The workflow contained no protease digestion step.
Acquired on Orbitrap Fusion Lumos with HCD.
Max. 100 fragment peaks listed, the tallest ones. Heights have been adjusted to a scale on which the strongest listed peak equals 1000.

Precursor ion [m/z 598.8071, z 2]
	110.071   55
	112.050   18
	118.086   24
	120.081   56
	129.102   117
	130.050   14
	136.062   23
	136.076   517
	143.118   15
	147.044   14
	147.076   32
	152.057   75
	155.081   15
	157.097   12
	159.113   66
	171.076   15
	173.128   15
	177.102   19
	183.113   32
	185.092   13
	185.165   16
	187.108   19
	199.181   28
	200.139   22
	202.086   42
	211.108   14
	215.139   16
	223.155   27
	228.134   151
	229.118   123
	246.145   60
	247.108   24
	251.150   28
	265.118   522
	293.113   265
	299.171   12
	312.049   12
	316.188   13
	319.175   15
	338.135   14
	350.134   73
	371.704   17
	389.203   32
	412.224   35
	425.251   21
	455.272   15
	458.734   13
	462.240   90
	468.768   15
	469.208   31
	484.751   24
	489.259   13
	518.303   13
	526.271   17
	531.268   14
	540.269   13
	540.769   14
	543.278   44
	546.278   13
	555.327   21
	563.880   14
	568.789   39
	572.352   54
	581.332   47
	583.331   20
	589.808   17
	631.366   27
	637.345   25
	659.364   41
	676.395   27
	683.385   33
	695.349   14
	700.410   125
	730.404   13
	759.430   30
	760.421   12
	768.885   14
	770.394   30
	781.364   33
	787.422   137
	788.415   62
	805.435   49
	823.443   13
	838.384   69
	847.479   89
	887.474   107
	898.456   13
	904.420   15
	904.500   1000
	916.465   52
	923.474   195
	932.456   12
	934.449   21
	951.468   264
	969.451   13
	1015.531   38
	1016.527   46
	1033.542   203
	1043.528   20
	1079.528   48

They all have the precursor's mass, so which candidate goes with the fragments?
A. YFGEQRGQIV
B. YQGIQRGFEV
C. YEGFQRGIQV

Final answer: C, YEGFQRGIQV.

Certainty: 0.99
Peak assignments: 904.500 y8 | 265.118 a2 | 136.076 imm Y | 293.113 b2 | 951.468 b8 | 1033.542 y9 | 923.474 a8 | 228.134 y2-18 | 700.410 y6 | 229.118 y2-17 | 887.474 y8-17 | 847.479 y7 | 350.134 b3 | 838.384 b7 | 246.145 y2 | 120.081 imm F | 572.352 y5 | 1079.528 b9 | 1016.527 y9-18 13C | 1015.531 y9-18 | 781.364 b6 | 683.385 y6-17 | 118.086 y1 | 555.327 y5-17 | 934.449 b8-17 | 455.272 QRGI internal | 540.769 b9^2 13C | 489.259 GFQR internal | 540.269 b9^2 | 299.171 GIQ internal